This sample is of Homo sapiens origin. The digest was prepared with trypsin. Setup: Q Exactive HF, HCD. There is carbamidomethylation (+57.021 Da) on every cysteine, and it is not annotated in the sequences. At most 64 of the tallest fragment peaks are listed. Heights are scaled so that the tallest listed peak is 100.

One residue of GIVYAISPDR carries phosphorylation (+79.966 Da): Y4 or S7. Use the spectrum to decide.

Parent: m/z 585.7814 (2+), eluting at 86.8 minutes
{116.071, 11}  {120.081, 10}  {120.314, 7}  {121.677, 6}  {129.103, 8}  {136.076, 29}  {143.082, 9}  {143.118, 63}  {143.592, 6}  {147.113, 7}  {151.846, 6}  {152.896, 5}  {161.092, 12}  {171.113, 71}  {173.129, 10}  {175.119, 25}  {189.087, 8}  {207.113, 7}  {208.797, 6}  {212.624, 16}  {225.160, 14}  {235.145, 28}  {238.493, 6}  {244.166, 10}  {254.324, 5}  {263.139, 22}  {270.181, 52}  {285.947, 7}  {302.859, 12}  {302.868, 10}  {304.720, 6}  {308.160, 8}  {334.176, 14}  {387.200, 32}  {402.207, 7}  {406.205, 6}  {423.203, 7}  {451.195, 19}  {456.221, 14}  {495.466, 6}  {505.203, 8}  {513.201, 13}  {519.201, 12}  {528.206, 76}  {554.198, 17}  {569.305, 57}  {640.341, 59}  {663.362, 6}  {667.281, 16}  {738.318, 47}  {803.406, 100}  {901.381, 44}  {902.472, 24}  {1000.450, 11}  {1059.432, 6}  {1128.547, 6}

Checked against y4 at 554.198, y5 at 667.281 and y6 at 738.318: S7 fits, no fit for Y4. The modified residue is S7: GIVYAIS[Phospho]PDR.

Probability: 0.99
Labelled peaks:
imm Y 136.076
a2 143.118
b2 171.113
y1 175.119
internal VY-CO 235.145
internal VY 263.139
b3 270.181
internal VYA 334.176
y3 387.200
y7-H3PO4++ 402.207
y7++ 451.195
y4-H3PO4 456.221
y4 554.198
y5-H3PO4 569.305
y6-H3PO4 640.341
y5 667.281
y6 738.318
y7-H3PO4 803.406
y7 901.381
y8-H3PO4 902.472
y8 1000.450